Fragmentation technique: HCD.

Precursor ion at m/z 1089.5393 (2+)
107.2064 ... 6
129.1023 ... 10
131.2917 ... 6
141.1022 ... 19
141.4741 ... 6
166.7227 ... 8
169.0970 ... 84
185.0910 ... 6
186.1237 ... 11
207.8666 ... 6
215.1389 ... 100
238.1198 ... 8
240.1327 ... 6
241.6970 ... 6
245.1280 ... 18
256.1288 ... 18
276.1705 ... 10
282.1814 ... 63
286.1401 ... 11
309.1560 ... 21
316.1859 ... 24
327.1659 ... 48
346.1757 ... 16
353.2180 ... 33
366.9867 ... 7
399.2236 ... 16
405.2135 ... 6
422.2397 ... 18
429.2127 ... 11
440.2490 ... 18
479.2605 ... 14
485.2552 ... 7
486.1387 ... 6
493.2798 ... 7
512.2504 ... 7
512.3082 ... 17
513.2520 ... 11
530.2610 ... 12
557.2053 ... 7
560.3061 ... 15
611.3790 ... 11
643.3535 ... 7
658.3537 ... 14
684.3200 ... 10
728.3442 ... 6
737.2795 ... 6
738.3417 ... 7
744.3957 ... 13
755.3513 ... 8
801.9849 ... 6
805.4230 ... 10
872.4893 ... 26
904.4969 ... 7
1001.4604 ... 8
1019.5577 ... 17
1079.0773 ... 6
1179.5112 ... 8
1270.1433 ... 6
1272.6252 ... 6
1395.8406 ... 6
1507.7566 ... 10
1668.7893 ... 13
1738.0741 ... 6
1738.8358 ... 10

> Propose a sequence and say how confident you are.
SAPALAC[+57.0215]GNAM[+15.9949]VFKPSPFTPV
Conf.: high
Lower-ranked matches: -

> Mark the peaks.
215.1389: y2
316.1859: y3
560.3061: y5
744.3957: y7
872.4893: y8
1019.5577: y9
1507.7566: y14
1738.8358: y16
256.1288: b3
327.1659: b4
440.2490: b5
728.3442: b8
238.1198: b3-H2O
309.1560: b4-H2O
422.2397: b5-H2O
493.2798: b6-H2O
240.1327: internal APA
282.1814: internal PAL
346.1757: internal PFT
353.2180: internal APAL
429.2127: internal PSPF
513.2520: internal PALAC[+57.0215]
530.2610: internal PSPFT

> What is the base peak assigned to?
m/z 215.1389 is identified as y2, representing the last 2 residues (PV), charge 1+.